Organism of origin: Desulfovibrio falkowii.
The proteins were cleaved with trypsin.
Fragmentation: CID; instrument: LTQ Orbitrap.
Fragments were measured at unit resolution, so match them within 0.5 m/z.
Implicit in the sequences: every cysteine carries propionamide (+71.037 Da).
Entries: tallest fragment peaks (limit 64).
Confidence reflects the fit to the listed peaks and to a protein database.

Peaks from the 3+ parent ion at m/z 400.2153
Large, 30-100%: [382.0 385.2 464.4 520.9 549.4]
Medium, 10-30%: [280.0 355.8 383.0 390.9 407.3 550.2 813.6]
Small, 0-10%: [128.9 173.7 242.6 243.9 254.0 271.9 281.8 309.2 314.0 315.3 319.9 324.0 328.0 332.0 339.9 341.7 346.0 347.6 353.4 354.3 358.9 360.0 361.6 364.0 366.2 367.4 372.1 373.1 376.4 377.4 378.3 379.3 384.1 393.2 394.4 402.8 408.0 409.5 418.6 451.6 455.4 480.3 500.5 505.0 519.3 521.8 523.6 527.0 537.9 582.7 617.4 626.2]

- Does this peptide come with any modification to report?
  No modification to report.

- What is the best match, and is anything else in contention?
  TGINPVHFGTR
Assignment confidence: secure, 99%

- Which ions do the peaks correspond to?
  y4 480.3
y5 617.4
y6 2+ 358.9
y7 813.6
y7 2+ 407.3
y8 2+ 464.4
y9 2+ 520.9
y10 2+ 549.4